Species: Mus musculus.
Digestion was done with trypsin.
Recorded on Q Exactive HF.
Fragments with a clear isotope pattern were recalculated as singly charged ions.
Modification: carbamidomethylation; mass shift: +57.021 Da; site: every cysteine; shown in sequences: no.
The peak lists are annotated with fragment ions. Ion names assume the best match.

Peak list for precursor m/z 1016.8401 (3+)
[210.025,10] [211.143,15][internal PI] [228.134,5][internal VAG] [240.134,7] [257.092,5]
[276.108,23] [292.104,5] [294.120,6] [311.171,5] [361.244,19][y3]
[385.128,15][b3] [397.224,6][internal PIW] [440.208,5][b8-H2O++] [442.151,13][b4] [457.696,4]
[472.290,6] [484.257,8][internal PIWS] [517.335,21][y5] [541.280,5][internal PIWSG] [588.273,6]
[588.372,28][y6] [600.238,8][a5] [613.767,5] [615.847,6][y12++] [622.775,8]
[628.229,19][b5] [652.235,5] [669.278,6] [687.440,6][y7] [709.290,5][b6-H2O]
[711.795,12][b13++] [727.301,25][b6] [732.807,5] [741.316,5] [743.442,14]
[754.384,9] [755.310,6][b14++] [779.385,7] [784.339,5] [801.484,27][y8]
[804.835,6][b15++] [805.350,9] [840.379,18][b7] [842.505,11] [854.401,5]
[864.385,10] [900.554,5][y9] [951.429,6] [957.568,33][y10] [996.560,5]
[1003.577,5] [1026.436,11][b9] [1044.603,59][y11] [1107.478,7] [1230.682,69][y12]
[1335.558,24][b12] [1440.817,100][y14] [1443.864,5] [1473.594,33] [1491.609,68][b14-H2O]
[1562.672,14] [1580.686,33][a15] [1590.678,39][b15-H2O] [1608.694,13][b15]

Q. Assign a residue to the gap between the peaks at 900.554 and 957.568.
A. Difference 57.014, in line with glycine (G) (residue mass 57.021).

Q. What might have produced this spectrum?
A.
  SCHGWVLGEHGDSSVPIWSGVNVAGVTLK 99%